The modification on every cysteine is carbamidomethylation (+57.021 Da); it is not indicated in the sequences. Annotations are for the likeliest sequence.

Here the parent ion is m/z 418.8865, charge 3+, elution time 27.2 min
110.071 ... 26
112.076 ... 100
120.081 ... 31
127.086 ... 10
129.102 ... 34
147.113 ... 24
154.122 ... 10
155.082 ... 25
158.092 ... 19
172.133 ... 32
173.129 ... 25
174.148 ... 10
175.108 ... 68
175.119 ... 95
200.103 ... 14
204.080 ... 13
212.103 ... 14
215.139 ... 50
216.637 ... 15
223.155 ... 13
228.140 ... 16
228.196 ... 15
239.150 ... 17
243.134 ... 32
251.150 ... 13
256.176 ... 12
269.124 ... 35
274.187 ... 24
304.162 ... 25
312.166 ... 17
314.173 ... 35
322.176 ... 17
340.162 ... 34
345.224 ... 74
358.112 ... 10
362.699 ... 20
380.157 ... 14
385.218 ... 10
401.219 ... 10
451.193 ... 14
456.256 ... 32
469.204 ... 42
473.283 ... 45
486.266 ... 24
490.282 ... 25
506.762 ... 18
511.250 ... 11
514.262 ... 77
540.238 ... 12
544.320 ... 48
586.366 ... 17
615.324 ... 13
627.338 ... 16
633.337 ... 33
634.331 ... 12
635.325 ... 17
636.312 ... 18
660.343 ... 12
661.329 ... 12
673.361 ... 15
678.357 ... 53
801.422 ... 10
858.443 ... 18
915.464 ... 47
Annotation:
175.12,y1+ +R
274.19,y2+ +V
345.22,y3+ +A
473.28,y4+ +Q
544.32,y5+ +A
673.36,y6+ +E
801.42,y8+ +GA
401.22,y8++
858.44,y9+ +G
915.46,y10+ +G
506.76,y11++ +P
243.13,b2+ +LE
511.25,b6+
158.09,y1-NH3+
256.18,y2-H2O+
456.26,y4-NH3+
322.18,b3-H2O+
215.14,a2+
212.10,PGG internal
269.12,PGGG internal
340.16,PGGGA internal
469.20,PGGGAE internal
Proposed peptide: LEPGGGAEAQAVR
P(correct): 99%
Modified residues: none
Monoisotopic mass: 1253.6364 Da
Share of listed intensity explained: 41%
Bond coverage: 11 of 12

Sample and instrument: The specimen is from Homo sapiens. The sample: clinical group: histologically normal; time: adult; material: colon; extract: basic reversed-phase peptide fractionation; method: basic reversed-phase fractionation, LTQ Orbitrap Elite; fraction: 15. The peptides come from proteins digested with trypsin. Method used for fragmentation: HCD.